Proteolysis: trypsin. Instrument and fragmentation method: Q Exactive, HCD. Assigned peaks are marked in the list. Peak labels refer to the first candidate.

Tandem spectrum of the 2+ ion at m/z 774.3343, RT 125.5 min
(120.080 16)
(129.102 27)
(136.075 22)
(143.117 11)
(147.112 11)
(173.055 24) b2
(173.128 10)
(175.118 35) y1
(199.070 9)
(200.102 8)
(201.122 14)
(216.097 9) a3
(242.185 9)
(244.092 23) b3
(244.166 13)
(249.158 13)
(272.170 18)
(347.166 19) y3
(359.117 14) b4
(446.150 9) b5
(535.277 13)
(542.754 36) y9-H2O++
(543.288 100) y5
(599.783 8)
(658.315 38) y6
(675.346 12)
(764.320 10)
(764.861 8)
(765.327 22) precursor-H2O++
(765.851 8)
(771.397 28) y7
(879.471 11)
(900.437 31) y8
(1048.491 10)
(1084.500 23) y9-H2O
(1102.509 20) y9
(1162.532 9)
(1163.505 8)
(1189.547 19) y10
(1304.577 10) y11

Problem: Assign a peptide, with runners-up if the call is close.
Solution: DGADSW[Oxidation]EIDPVGDR, probability 0.90

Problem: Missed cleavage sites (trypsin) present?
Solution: No.

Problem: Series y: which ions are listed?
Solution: y1, y3, y5, y6, y7, y8, y9, y10 and y11.